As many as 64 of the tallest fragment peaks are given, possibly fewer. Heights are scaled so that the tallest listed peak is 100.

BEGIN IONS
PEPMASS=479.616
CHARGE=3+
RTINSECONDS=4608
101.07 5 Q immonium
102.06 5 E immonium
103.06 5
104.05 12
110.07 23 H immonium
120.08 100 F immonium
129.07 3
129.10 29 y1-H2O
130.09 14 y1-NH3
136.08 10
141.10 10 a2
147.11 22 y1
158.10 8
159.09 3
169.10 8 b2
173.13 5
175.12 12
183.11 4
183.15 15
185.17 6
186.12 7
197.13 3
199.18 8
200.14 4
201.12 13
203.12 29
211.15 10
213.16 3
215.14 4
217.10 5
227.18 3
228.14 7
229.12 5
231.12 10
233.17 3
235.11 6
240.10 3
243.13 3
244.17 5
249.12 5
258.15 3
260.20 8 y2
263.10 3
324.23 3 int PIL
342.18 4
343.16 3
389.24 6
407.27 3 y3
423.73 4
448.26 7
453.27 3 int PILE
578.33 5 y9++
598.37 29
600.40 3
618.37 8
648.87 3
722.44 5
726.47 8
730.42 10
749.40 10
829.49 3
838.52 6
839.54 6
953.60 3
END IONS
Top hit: APILEQHQIFLK
ID confidence: fairly high
Not ruled out: none found
Monoisotopic mass: 1435.8187 Da; Share of listed intensity explained: 41%; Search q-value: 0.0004; Source protein: Proteasome regulatory particle lid subunit (RPN9, A0A1D8PGA6); Species: Candida albicans; Neutral mass: 1435.826 Da; Order not fixed by the main ion series: A1-P2, L4-I9

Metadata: The sample was prepared from Candida albicans. For digestion, trypsin was used. The mass spectrometer used was LTQ Orbitrap Elite, with HCD as the fragmentation method.